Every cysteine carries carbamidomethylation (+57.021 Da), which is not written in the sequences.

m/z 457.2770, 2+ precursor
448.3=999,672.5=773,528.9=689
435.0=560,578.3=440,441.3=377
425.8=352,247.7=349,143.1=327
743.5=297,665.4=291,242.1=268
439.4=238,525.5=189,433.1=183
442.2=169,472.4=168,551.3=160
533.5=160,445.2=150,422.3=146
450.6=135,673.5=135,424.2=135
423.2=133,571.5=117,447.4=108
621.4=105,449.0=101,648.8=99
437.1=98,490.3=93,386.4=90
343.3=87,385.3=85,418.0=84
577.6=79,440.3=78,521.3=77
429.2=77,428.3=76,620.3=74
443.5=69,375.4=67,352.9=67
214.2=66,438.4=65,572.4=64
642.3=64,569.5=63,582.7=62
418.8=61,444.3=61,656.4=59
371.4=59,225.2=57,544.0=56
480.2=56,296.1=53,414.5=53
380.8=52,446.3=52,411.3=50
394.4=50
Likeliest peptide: LGTLGSPLR
Certainty: 0.98
Other candidates: nothing close
Mods: none
Explained intensity: 19%
Bonds covered: 3 of 8
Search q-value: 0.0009
Protein: Polypeptide N-acetylgalactosaminyltransferase 10 (Galnt10, Q6P9S7)
Position in protein: 476-484
Species: Mus musculus
Residues the ladder does not order: L1-G2, L4-G5, S6-R9
Fragment matches: [(448.3, "parent-H2O++"), (143.1, "a2"), (743.5, "y7"), (472.4, "y4"), (424.2, "b5-H2O"), (385.3, "y3 or b4"), (642.3, "y6")]

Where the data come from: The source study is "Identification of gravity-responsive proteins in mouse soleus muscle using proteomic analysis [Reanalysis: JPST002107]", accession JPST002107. Species sampled: Mus musculus. Experimental condition: strain: C57BL/6J; material: soleus muscle; treatment: hypergravity. Proteins were subjected to digestion with trypsin. Measurements were performed with LTQ Orbitrap Elite as the instrument. MS2 resolution: low (0.5 m/z tolerance).